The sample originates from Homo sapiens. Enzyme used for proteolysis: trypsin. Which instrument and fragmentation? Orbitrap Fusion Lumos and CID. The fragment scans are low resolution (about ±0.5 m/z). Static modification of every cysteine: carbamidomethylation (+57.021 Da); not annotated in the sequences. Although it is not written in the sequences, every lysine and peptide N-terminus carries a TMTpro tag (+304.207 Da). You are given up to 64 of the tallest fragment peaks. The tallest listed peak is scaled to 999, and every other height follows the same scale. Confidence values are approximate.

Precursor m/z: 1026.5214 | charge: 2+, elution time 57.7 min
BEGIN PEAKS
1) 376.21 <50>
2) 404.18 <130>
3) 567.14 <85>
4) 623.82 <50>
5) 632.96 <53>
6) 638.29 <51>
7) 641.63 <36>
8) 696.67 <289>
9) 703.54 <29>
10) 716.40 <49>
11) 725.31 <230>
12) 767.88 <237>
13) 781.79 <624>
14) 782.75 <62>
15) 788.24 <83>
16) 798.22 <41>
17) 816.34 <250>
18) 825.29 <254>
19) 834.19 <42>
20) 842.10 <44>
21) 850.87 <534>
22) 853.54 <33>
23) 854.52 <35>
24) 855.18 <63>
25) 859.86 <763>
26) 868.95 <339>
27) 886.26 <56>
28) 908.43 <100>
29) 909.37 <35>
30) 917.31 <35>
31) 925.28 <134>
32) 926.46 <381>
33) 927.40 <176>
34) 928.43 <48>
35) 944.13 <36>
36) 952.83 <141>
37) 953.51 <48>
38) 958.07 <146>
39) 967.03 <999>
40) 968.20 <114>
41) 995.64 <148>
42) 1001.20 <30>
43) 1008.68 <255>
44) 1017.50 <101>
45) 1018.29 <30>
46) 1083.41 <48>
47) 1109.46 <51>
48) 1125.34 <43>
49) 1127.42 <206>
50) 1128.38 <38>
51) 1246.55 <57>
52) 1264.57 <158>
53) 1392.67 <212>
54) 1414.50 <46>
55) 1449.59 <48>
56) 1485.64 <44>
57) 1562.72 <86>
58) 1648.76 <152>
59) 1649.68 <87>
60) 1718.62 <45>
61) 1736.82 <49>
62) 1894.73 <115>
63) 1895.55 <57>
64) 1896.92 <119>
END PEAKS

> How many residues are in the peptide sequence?
Its length is 16 residues.

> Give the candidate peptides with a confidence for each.
VYACEVTHQGLSSPVT (0.99)

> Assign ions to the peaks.
a_1 376.21 | b_1 404.18 | b_2 567.14 | b_8^2+ 632.96 | b_3 638.29 | b_10^2+ 725.31 | b_11^2+ 781.79 | y_8 788.24 | b_4 798.22 | y_15^2+ or b_12^2+ 825.29 | b_13-H2O^2+ 859.86 | b_13^2+ 868.95 | y_9-NH3 908.43 | y_9 925.28 | b_5 927.40 | b_5 M+1 928.43 | b_15-H2O^2+ 958.07 | b_15^2+ 967.03 | p-H2O^2+ 1017.50 | b_7-H2O 1109.46 | b_7 1127.42 | b_7 M+1 1128.38 | b_8-H2O 1246.55 | b_8 1264.57 | b_9 1392.67 | y_13 1414.50 | b_10 1449.59 | y_14 1485.64 | b_11 1562.72 | y_15 1648.76 | b_13 1736.82

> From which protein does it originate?
Immunoglobulin kappa constant (IGKC, P01834), residues 84 to 99; the same sequence is also encoded elsewhere (other genes: 1).

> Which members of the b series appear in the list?
b1, b2, b3, b4, b5, b7, b8, b9, b10, b11, b13 and b15.

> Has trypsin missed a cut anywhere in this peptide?
No site was missed.